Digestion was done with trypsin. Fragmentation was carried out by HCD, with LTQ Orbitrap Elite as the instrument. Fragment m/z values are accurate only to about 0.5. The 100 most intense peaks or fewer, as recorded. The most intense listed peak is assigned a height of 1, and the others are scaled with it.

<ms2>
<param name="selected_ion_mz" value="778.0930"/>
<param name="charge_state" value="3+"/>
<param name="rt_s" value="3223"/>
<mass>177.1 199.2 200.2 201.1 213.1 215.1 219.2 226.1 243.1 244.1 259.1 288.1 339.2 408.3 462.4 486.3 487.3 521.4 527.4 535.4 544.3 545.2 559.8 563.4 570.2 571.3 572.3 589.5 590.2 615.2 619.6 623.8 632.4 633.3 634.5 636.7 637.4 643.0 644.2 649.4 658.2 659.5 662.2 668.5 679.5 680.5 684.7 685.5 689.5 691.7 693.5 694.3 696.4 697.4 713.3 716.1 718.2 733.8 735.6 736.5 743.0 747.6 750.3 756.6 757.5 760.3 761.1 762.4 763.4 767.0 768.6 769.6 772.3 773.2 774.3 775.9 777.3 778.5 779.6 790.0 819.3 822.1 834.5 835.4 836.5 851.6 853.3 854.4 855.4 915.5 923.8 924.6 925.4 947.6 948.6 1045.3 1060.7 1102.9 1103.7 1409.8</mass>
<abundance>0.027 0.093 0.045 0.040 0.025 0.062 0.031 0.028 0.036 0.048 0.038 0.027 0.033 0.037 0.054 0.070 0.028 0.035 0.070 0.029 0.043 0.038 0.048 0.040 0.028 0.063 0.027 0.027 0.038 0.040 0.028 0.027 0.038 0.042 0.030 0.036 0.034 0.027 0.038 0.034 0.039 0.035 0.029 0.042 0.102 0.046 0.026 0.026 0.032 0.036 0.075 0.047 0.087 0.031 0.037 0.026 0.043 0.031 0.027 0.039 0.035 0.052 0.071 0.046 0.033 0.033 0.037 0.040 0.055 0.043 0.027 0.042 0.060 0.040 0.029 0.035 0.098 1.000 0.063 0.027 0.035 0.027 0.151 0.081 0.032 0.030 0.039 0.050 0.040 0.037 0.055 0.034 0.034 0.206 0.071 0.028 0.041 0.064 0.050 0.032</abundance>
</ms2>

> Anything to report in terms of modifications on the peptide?
No, none to report.

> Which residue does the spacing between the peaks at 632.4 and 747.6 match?
The two peaks differ by 115.2; this matches aspartate (D), residue mass 115.0.

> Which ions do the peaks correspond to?
947.6 y9, 834.5 y8, 679.5 b6-17, 696.4 b6, 835.4 y8 13C, 693.5 b12^2, 750.3 b13^2, 948.6 y9 13C, 486.3 b4, 1102.9 y20^2, 772.3 precursor-18^3, 747.6 y7, 244.1 b2, 680.5 b6-17 13C, 1060.7 y10, 563.4 b10^2, 632.4 y6, 819.3 y15^2, 339.2 b3-18, 1409.8 y13, 697.4 b6 13C, 662.2 y12^2, 1045.3 y19^2, 487.3 b4 13C

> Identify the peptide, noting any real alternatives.
KDIEPIKVSDFIISDGIDSIK
Confidence: secure
Alternatives: nothing close

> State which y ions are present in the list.
y6, y7, y8, y9, y10, y12, y13, y15, y19 and y20.

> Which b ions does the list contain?
b2, b4, b6, b10, b12 and b13.